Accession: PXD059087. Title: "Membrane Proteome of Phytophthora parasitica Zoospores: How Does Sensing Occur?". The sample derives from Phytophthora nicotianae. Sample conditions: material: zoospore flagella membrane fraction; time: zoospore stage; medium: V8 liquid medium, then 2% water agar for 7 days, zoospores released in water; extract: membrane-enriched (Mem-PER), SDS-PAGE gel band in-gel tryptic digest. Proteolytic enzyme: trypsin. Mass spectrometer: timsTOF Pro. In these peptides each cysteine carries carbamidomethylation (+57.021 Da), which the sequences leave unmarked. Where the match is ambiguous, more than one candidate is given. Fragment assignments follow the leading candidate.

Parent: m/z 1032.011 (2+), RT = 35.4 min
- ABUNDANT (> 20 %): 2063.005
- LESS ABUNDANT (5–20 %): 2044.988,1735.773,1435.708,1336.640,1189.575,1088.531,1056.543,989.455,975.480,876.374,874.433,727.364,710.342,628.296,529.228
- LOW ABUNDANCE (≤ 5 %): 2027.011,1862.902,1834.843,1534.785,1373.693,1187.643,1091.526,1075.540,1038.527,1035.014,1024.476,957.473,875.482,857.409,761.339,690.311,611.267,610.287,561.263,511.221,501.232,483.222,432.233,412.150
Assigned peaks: 561.26 y5, 690.31 y6 +E, 761.34 y7 +A, 876.37 y8 +D, 989.46 y9 +I, 1088.53 y10 +V, 1189.58 y11 +T, 1336.64 y12 +F, 1435.71 y13 +V, 1534.79 y14 +V, 1862.90 y17 +NDV, 529.23 b5, 628.30 b6 +V, 727.36 b7 +V, 874.43 b8 +F, 975.48 b9 +T, 1187.64 b11 +VI, 1373.69 b13 +DA, 412.15 b4-H2O, 511.22 b5-H2O, 610.29 b6-H2O, 611.27 b6-NH3, 710.34 b7-NH3, 857.41 b8-NH3, 957.47 b9-H2O, 1056.54 b10-H2O, 501.23 a5, 2063.01 p
Leading candidate: EANDVVVFTVIDAEEGEAR (confidence 99%)
Mods: none; Theoretical neutral mass: 2061.9855 Da; Bonds covered: 11 of 18; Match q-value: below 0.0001